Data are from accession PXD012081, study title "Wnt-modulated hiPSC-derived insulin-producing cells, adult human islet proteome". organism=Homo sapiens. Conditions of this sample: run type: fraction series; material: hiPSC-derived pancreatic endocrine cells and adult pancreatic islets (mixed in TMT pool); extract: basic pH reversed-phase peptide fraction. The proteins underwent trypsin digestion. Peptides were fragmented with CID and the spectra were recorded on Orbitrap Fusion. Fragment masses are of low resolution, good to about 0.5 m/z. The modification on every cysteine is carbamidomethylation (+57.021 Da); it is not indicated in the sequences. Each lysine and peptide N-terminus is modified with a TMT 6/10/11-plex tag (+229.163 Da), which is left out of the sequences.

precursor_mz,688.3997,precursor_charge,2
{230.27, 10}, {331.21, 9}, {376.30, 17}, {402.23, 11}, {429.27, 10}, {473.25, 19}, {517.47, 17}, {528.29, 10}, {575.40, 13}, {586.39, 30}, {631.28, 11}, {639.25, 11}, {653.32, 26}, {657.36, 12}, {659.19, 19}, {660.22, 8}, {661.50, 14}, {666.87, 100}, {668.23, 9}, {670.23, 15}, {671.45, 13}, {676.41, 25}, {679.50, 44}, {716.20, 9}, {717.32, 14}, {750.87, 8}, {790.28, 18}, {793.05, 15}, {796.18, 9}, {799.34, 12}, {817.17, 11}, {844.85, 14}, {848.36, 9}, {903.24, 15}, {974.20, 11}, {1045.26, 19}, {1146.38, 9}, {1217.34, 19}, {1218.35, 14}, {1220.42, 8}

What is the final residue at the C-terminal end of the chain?
Residue: arginine (R).

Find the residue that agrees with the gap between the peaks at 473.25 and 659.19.
It works out to 185.94, which fits tryptophan (W) (residue mass 186.08).

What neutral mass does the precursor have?
The expression (m/z − 1.00728) × 2 evaluates to 1374.785 Da.

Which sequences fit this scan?
TAAWGTLGTLR - very strong

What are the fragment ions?
ion	m/z
p-H2O++	679.50
y10+	1045.26
b4+	659.19
b3+	473.25
y8+	903.24
y7+	717.32
b6-H2O+	799.34
b2+	402.23
y9+	974.20
a4+	631.28
b6+	817.17
b1+	331.21
b5+	716.20

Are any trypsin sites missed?
Missed cleavages: none.